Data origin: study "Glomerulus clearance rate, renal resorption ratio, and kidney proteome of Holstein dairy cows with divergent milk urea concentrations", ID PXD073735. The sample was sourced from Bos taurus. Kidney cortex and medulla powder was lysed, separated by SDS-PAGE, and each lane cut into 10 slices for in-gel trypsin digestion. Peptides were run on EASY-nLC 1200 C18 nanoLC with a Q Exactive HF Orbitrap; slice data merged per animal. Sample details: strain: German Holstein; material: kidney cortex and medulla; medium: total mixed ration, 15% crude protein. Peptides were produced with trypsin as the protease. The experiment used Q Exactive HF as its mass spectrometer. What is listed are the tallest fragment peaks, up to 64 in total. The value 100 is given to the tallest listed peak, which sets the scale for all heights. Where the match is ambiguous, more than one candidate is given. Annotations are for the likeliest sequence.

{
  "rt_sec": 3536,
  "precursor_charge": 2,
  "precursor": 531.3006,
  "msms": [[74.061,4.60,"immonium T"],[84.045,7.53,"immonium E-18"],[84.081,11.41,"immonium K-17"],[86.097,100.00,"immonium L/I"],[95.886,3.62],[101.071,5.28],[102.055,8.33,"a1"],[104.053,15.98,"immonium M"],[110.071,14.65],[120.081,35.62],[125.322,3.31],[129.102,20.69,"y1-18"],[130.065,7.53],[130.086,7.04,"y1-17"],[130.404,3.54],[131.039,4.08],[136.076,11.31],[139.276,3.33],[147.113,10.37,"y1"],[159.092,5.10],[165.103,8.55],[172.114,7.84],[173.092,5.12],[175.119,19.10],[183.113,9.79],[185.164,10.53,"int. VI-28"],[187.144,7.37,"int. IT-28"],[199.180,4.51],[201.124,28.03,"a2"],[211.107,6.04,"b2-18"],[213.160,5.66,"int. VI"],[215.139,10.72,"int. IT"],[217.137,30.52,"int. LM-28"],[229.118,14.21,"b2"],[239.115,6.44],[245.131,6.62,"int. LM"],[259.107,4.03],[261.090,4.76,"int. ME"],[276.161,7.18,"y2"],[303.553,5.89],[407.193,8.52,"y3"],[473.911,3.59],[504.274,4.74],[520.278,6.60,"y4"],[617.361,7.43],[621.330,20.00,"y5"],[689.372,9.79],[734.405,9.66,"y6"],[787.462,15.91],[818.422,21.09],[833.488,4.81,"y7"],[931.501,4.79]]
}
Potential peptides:
1. EVVITLMEK | 0.99
Mods: none; Precursor mass error: +2.6 ppm; Matched intensity: 61%; Bonds covered: 7 of 8; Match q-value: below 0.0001; Precursor neutral mass: 1060.587 Da